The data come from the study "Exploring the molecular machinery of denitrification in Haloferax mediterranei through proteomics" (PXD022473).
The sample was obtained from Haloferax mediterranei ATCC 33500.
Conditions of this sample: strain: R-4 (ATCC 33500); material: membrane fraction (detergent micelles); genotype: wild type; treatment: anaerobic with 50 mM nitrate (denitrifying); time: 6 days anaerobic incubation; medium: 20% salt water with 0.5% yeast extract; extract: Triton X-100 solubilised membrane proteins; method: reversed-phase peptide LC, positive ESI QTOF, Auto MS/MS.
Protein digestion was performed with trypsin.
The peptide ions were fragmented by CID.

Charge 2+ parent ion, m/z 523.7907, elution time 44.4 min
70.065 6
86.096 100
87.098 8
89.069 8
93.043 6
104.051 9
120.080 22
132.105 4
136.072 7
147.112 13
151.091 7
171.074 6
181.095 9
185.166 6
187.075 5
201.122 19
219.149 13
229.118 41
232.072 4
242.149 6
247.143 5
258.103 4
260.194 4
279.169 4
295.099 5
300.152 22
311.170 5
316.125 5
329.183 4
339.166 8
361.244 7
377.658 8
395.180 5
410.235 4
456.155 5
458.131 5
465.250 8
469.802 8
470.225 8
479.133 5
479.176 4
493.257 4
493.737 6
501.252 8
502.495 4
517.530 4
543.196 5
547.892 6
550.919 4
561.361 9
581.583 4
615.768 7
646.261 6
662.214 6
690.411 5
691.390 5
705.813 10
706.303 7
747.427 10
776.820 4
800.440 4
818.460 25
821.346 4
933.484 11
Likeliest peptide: LDAGESITLK 99%
Chemical formula: C45H79N11O17 | Theoretical neutral mass: 1045.5655 Da | Error: +1.2 ppm | Explained intensity: 49% | Backbone bonds with an ion: 8 of 9 | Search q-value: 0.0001 | Residues whose order the peaks leave open: S6-I7
Annotated peaks: immonium L/I at 86.096 | immonium L/I iso1 at 87.098 | y1 at 147.112 | a2 at 201.122 | b2 at 229.118 | y2 at 260.194 | b3 at 300.152 | b4-H2O at 339.166 | y3 at 361.244 | y5 at 561.361 | y6 at 690.411 | y7 at 747.427 | y8-H2O at 800.440 | y8 at 818.460 | y9 at 933.484